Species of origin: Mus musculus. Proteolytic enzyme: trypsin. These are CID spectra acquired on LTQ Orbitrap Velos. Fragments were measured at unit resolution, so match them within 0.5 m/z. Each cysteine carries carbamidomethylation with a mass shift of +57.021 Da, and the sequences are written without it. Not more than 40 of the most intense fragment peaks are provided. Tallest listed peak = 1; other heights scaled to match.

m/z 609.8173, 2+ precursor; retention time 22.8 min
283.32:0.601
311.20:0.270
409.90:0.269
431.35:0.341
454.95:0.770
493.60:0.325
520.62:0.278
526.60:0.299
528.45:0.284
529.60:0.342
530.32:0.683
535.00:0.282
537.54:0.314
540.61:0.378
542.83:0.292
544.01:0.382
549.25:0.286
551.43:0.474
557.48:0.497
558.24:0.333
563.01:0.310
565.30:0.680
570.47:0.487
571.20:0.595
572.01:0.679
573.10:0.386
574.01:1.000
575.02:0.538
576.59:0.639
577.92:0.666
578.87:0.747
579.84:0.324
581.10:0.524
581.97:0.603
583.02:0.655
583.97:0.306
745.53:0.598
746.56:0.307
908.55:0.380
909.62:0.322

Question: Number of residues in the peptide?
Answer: It contains 9 residues.

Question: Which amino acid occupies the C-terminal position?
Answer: That is arginine (R).

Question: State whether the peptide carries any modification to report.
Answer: None.

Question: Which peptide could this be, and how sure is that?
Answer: YFYSKVQQR (prob. 0.99)

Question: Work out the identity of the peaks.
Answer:
* 431.35 = y3
* 530.32 = y4
* 745.53 = y6
* 908.55 = y7
* 454.95 = y7(2+)
* 528.45 = y8(2+)
* 311.20 = b2
* 283.32 = a2
* 746.56 = y6 iso1

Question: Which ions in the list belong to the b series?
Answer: b2.